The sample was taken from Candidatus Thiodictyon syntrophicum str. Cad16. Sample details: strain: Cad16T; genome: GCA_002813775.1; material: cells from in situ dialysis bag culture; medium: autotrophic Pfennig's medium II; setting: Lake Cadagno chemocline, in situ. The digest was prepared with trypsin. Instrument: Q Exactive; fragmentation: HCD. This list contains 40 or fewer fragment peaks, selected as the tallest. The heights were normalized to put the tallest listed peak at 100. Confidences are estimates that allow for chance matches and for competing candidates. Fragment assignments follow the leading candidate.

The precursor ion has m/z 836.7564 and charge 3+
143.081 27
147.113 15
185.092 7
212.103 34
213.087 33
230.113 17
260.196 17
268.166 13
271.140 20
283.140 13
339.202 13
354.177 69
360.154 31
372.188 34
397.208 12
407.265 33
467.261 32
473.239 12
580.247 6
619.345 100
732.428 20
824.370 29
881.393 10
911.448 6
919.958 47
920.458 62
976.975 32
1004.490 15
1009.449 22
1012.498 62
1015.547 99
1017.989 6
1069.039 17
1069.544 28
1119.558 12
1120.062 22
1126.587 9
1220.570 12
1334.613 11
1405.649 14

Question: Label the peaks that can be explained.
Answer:
  147.113 y1 +K
  260.196 y2 +I
  407.265 y3 +F
  619.345 y5 +PD
  732.428 y6 +I
  1015.547 y9 +PGE
  919.958 y16²⁺
  976.975 y17²⁺ +N
  1012.498 y18²⁺ +A
  1069.039 y19²⁺ +I
  1119.558 y20²⁺ +T
  143.081 b2 +AA
  271.140 b3 +Q
  372.188 b4 +T
  1126.587 y10-NH3
  911.448 y16-NH3²⁺
  354.177 b4-H2O
  467.261 b5-H2O
  185.092 int. PD-CO
  212.103 int. NP
  213.087 int. PD
  230.113 int. QT
  283.140 int. ANP
  360.154 int. PDF
  397.208 int. PGEI
  473.239 int. IPDF
  920.458 y16²⁺ 13C
  1069.544 y19²⁺ 13C
  1120.062 y20²⁺ 13C

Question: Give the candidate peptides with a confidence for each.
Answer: AAQTIANPFAENHQPGEIPDFIK
Match probability: 0.99